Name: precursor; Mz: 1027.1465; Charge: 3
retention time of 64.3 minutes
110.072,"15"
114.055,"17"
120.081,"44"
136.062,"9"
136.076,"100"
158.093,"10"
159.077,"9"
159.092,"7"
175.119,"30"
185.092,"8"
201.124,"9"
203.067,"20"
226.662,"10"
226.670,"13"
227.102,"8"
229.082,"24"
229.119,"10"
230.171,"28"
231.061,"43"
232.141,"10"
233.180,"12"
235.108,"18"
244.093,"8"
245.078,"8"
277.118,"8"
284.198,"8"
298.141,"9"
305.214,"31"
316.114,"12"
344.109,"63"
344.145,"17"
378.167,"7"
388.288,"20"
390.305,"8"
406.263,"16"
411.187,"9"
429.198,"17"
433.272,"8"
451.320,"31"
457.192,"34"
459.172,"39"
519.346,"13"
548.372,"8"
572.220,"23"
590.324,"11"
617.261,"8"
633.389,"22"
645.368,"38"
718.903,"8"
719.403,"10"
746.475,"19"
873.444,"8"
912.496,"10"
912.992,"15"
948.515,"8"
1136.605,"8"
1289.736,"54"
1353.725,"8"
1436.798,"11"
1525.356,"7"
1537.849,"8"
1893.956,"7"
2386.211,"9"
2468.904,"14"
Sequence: [+42.0106]-ADDLDFETGDAGASATFPM[+15.9949]QCSALRK[+304.2071]
Certainty: fairly high, 90%
Modifications: acetylation on the N-terminus, oxidation on M19 and a TMTpro tag on K26 | Molecular formula: C124[13C]7H204N32[15N]2O47S2 | Theoretical neutral mass: 3078.4235 Da | Bond coverage: 7 of 25 | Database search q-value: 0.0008 | Neutral mass: 3078.418 Da
Assigned peaks: 114.055 b1, 120.081 immonium F, 229.082 b2, 244.093 int. GDA, 305.214 cleaved tag, 316.114 a3, 344.109 b3, 344.145 int. DDL, 378.167 int. FET, 429.198 a4, 451.320 y1, 457.192 b4, 459.172 int. DDLD, 572.220 b5, 1289.736 y9-CH4SO, 1353.725 y9, 1436.798 y10-CH4SO, 1537.849 y11-CH4SO

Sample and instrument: Sample origin: Homo sapiens. Sample details: strain: LNCaP; material: nuclear lysate. Digestion protease: trypsin. Run on Orbitrap Exploris 480, fragmented with HCD.